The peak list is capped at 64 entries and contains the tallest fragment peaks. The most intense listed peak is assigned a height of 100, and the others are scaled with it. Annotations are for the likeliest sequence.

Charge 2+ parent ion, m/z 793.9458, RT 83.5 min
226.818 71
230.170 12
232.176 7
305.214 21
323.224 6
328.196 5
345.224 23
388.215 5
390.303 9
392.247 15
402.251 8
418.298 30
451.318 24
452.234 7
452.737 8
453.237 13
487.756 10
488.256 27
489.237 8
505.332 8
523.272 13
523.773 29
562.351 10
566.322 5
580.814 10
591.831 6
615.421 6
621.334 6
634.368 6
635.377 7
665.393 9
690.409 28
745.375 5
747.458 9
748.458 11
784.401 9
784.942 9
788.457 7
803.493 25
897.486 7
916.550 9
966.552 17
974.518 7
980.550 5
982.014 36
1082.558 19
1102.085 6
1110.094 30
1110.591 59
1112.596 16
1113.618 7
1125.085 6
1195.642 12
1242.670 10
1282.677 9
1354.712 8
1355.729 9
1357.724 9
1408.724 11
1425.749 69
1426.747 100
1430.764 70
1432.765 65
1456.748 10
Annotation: 345.224 (y3), 621.334 (y5), 784.401 (y6), 897.486 (y7), 1082.558 (y9), 1195.642 (y10), 392.247 (b1), 505.332 (b2), 562.351 (b3), 690.409 (b4), 803.493 (b5), 966.552 (b6), 1113.618 (b7), 1242.670 (b8), 1355.729 (b9), 328.196 (y3-NH3), 784.942 (prec-H2O^2), 305.214 (whole tag)
Peptide call: [TMTpro]-SLGQLYFELGR (confidence 99%)
Modifications: a TMTpro tag on the N-terminus; Calculated monoisotopic mass: 1585.8789 Da; Matched intensity: 21%; Cleavages seen: 9 of 10; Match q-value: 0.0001; Species: Bdellovibrio bacteriovorus; Observed mass: 1585.877 Da

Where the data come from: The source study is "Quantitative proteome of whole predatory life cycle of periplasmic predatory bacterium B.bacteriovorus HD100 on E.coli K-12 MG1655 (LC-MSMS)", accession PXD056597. The sample was obtained from Bdellovibrio bacteriovorus HD100. The sample: strain: HD100 and K-12 MG1655; material: cell pellet; genotype: wild type; medium: Ca/HEPES buffer. Proteins were proteolysed with trypsin. The peptides were measured on Orbitrap Fusion Lumos.